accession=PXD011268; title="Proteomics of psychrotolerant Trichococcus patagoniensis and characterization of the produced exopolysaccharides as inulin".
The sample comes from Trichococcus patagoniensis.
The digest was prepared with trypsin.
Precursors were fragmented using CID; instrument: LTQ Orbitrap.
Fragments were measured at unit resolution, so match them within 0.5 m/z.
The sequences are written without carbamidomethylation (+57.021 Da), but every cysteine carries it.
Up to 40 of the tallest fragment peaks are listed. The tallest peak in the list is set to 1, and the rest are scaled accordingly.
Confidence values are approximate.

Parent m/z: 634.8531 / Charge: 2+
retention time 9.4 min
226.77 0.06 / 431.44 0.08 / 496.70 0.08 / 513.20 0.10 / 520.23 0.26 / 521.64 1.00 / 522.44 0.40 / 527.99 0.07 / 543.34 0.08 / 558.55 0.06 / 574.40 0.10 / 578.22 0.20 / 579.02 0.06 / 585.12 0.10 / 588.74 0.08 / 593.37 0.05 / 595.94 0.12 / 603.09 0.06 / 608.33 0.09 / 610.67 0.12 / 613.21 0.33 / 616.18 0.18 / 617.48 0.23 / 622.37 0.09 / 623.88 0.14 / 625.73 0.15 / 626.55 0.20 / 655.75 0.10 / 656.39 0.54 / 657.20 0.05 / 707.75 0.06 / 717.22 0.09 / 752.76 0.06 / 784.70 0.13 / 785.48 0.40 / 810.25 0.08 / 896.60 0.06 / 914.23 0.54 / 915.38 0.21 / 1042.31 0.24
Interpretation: LIKEEPQQQR, probability 99%
Modified residues: none
Elemental formula: C54H93N17O18
Theoretical neutral mass: 1267.6884 Da
Intensity explained: 56%
Bond coverage: 5 of 9
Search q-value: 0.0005
Peak annotations:
521.64: y8++
578.22: y9++
613.21: b5
625.73: precursor-H2O++
626.55: precursor-NH3++
656.39: y5
657.20: y5 isotope
785.48: y6
810.25: a7
914.23: y7
915.38: y7 isotope
1042.31: y8